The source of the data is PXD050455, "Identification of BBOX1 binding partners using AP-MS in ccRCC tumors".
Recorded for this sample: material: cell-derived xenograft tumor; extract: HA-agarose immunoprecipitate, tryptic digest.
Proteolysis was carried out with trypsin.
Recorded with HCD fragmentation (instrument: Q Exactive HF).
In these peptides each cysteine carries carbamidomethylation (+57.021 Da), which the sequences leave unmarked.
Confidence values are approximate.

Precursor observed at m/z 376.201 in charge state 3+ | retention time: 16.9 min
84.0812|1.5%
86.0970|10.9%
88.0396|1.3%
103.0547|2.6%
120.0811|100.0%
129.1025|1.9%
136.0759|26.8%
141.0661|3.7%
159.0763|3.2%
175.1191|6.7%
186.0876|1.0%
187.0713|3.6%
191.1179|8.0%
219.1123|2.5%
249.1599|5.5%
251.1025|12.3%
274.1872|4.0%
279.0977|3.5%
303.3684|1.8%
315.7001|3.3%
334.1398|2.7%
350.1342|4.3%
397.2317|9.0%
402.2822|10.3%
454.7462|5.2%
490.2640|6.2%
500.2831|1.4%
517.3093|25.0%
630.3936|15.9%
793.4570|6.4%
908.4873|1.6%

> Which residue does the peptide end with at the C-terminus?
Arginine, symbol R.

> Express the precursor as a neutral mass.
The expression (m/z − 1.00728) × 3 evaluates to 1125.581 Da.

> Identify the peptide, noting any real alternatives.
FAN[Deamidated]YIDKVR
Chance of being right: 99%

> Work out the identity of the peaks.
y1 (175.1191); y2 (274.1872); y3 (402.2822); y4 (517.3093); y5 (630.3936); y5(2+) (315.7001); y6 (793.4570); y6(2+) (397.2317); y7 (908.4873); y7(2+) (454.7462); y8(2+) (490.2640); b2 (219.1123); b3 (334.1398); y4-17 (500.2831); a2 (191.1179); AN[Deamidated]-28 internal (159.0763); AN[Deamidated] internal (187.0713); N[Deamidated]Y-28 internal (251.1025); N[Deamidated]Y internal (279.0977); AN[Deamidated]Y internal (350.1342); K-17 immonium (84.0812); L/I immonium (86.0970); D immonium (88.0396); F immonium (120.0811); Y immonium (136.0759)

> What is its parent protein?
Vimentin (VIM, P08670), residues 114 to 122.

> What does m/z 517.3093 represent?
m/z: 517.3093 | Ion: y4 | Description: the last 4 residues (DKVR), charge 1+